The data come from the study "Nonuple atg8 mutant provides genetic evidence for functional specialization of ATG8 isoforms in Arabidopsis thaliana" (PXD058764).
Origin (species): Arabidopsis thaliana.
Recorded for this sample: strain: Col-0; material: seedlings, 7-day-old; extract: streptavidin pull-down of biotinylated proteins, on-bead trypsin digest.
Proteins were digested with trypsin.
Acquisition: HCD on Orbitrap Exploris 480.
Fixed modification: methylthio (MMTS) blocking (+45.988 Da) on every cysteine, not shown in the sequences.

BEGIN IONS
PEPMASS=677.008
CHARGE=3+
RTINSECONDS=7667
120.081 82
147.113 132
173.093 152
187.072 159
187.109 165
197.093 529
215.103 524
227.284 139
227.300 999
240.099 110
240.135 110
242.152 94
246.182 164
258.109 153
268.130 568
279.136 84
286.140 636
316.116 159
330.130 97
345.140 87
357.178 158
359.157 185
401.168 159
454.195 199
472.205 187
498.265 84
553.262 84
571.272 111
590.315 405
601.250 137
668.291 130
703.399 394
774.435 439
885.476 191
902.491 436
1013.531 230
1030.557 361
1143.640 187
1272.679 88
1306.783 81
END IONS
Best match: [Acetyl]-ATAADVDAEIQQALTNEVK (prob. 99%)
Mods: acetylation on the N-terminus | Theoretical neutral mass: 2028.0011 Da | Share of listed intensity explained: 81% | Protein: Small ribosomal subunit protein uS7y (RPS5B, P51427) | Organism: Arabidopsis thaliana | Order taken from the database: A1-T2, D7-A8, T15-E17
Ion assignments:
m/z 286.140: b3
m/z 268.130: b3-H2O
m/z 197.093: b2-H2O
m/z 215.103: b2
m/z 774.435: y7
m/z 902.491: y8
m/z 590.315: y5
m/z 703.399: y6
m/z 1030.557: y9
m/z 1013.531: y9-NH3
m/z 454.195: b5-H2O
m/z 885.476: y8-NH3
m/z 472.205: b5
m/z 1143.640: y10
m/z 359.157: int. TAAD
m/z 187.109: a2
m/z 246.182: y2
m/z 401.168: int. ADVD
m/z 187.072: int. AD
m/z 316.116: int. DAE
m/z 357.178: b4
m/z 258.109: int. AAD
m/z 173.093: int. TA
m/z 147.113: y1
m/z 668.291: b7-H2O
m/z 571.272: b6
m/z 330.130: int. DVD
m/z 242.152: int. IQ
m/z 1272.679: y11
m/z 345.140: int. TNE
m/z 553.262: b6-H2O